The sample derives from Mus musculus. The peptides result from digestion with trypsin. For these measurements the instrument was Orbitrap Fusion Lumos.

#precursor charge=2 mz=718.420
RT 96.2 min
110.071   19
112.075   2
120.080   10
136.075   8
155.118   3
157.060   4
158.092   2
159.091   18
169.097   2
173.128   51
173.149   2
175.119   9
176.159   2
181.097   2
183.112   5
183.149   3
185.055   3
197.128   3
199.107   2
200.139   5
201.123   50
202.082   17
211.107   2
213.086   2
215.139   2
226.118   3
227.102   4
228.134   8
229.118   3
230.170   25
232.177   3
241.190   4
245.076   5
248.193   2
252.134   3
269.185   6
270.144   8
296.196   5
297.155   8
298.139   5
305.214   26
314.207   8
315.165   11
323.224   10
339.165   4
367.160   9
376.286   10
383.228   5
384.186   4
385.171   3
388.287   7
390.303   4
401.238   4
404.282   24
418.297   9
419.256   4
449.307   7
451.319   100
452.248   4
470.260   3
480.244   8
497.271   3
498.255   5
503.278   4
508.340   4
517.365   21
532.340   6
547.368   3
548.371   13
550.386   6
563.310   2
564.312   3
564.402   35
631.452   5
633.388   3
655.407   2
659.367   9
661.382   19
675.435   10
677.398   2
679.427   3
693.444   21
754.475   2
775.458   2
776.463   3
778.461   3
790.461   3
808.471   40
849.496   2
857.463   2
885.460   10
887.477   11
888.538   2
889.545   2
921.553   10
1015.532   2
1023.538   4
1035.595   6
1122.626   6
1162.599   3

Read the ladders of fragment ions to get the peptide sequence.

Precursor: m/z 718.420; charge: 2+; neutral mass: 1434.825 Da.

The y ladder begins at 19.018 (water plus a proton) and is read from the C-terminus:
y1 451.319: +432.301 = K(+304.21)
y2 564.402: +113.083 = L/I
y3 693.444: +129.042 = E
y4 808.471: +115.027 = D
y5 921.553: +113.082 = L/I
y6 1035.595: +114.042 = N
y7 1122.626: +87.031 = S
Delta (MH+ - last y): 313.21 = a stretch that the mass alone does not identify

Start at 1.007 (a proton) and follow the b series from the N-terminus:
b2 201.123: +200.116 = tentatively L/I + S, or T + V, order unknown
b3 314.207: +113.084 = L/I
b4 401.238: +87.031 = S

Result: [200.116]LSNLDELK[TMTpro], incomplete where a mass is shown. Mass does not tell L from I, so L stands for either.

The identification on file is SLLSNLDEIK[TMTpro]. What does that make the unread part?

200.116 = SL (calculated 200.116)
The whole peptide comes to 1434.825 Da, against 1434.825 measured.

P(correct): 99%
Marked peaks: 451.319 is y1; 173.128 is a2; 201.123 is b2; 808.471 is y4; 564.402 is y2; 305.214 is cleaved tag; 693.444 is y3; 202.082 is SN internal; 315.165 is LSN internal; 675.435 is y3-H2O; 921.553 is y5; 228.134 is NL internal; 314.207 is b3; 297.155 is LSN-H2O internal; 1122.626 is y7; 1035.595 is y6; 200.139 is NL-CO internal; 296.196 is b3-H2O; 383.228 is b4-H2O; 183.112 is b2-H2O; 245.076 is DE internal; 498.255 is b5-NH3; 401.238 is b4; 497.271 is b5-H2O; 790.461 is y4-H2O; 229.118 is LD internal